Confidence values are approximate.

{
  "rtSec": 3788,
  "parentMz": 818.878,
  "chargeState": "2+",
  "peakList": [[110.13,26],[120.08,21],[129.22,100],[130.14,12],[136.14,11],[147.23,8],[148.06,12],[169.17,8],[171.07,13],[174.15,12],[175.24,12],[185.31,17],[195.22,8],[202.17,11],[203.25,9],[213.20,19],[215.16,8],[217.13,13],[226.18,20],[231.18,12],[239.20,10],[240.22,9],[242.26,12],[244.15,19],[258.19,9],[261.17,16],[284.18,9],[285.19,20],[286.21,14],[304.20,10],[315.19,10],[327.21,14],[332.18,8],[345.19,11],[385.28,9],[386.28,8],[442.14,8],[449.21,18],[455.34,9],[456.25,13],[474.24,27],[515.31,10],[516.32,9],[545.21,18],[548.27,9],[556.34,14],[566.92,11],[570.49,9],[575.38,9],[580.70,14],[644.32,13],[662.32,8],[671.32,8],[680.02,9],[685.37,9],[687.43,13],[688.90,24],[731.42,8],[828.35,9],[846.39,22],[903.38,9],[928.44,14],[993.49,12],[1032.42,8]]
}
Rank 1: TDKEGIFHTEW(diox)LE (highly likely)
Mods: dioxidation on W11; Elemental formula: C73H105N17O26; Intensity explained: 25%; Cleavages seen: 8 of 12
Fragment ions: 148.06 -> y1 | 261.17 -> y2 | 846.39 -> y6 | 993.49 -> y7 | 217.13 -> b2 | 345.19 -> b3 | 474.24 -> b4 | 644.32 -> b6 | 928.44 -> b8 | 828.35 -> y6-H2O | 327.21 -> b3-H2O | 456.25 -> b4-H2O | 110.13 -> imm(H) | 120.08 -> imm(F)

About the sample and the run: Sample conditions: organism: Salmonella enterica serovar Typhimurium; material: cells; medium: M9CA medium with glucose. The sample was digested using trypsin. Acquired on Orbitrap Fusion Lumos. Low-resolution MS/MS; allow 0.5 m/z on fragment masses.